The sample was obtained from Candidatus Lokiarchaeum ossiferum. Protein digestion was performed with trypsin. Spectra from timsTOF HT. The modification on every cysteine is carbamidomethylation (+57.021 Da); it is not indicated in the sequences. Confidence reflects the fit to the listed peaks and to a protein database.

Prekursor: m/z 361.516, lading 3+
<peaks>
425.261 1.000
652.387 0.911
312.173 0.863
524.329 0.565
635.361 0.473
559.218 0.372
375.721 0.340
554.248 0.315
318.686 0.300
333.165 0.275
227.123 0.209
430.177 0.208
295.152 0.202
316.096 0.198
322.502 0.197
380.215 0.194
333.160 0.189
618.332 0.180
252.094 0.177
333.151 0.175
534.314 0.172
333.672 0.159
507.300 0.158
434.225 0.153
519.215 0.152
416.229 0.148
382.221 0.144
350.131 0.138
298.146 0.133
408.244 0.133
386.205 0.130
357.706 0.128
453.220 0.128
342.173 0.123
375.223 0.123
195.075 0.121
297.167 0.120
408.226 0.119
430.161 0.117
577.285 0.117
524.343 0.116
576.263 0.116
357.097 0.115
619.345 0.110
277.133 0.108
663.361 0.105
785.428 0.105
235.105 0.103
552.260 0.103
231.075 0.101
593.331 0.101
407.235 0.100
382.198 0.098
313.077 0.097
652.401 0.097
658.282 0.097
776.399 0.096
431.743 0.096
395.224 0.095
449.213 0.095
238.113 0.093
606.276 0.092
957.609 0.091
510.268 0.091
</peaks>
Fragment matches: 312.173 (y2 +HR), 425.261 (y3 +I), 524.329 (y4 +V), 652.387 (y5 +Q), 375.223 (y6++ +P), 559.218 (b5), 658.282 (b6 +V), 295.152 (y2-NH3), 507.300 (y4-NH3), 635.361 (y5-NH3), 395.224 (y7-NH3++), 316.096 (b3-H2O), 430.177 (int. M[Oxidation]GPQ)
Best candidate: EM[Oxidation]GPQVIHR
Probability: 0.99
Elemental formula: C45H75N15O14S | Calculated mass: 1081.5339 Da | Matched intensity: 42% | Source protein: Actin, cytoplasmic 2 (NEF87_003313, A0ABY6HUK8) | Protein positions: 367-375 | Protein's organism: Candidatus Lokiarchaeum | Precursor neutral mass: 1081.526 Da | Order not fixed by the main ion series: E1-G3, H8-R9